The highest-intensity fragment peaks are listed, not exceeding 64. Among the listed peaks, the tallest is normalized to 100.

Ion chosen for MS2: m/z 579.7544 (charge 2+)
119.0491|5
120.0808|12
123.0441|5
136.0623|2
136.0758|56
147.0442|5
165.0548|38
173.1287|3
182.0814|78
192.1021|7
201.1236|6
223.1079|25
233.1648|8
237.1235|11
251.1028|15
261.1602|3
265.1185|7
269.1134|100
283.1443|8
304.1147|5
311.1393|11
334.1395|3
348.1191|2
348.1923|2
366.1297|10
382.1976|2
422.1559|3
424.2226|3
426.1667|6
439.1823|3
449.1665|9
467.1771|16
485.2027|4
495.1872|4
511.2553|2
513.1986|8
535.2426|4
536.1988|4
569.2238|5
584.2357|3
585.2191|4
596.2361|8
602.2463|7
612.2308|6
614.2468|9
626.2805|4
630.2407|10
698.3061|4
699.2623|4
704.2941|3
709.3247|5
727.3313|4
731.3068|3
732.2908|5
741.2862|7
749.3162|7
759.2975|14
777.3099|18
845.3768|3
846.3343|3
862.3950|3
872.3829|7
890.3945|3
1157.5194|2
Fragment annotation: [(182.08, "y1"), (269.11, "y2"), (382.20, "y3"), (265.12, "b2"), (467.18, "b4"), (630.24, "b5"), (777.31, "b6"), (890.39, "b7"), (251.10, "y2-H2O"), (511.26, "y4-H2O"), (334.14, "b3-H2O"), (449.17, "b4-H2O"), (612.23, "b5-H2O"), (759.30, "b6-H2O"), (872.38, "b7-H2O"), (237.12, "a2"), (439.18, "a4"), (602.25, "a5"), (749.32, "a6"), (862.40, "a7"), (173.13, "int IS-CO"), (201.12, "int IS"), (233.16, "int FI-CO"), (261.16, "int FI"), (283.14, "int YF-CO"), (304.11, "int TSD"), (311.14, "int YF"), (348.12, "int SDY-H2O"), (348.19, "int FIS"), (366.13, "int SDY"), (424.22, "int YFI"), (426.17, "int DYF"), (513.20, "int SDYF"), (120.08, "imm. F"), (136.08, "imm. Y")]
Assignment: YTSDYFISY, probability 99%
Elemental formula: C56H71N9O18 | Monoisotopic mass: 1157.4917 Da | Share of listed intensity explained: 72% | From protein: Protein C-ets-1 (ETS1, P14921) | Order not shown by the fragments: Y1-T2, S3-D4

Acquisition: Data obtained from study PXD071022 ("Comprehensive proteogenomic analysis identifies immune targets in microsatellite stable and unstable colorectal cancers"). Sample: Homo sapiens. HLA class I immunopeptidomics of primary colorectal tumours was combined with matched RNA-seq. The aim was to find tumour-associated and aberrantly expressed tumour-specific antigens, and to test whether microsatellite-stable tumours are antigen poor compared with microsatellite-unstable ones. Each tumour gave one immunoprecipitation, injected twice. Conditions of this sample: material: primary tumor tissue (rectum); clinical group: rectum adenocarcinoma; extract: HLA class I peptides (W6/32 immunoprecipitation). No protease was used to prepare these peptides. Spectra were acquired on Orbitrap Ascend.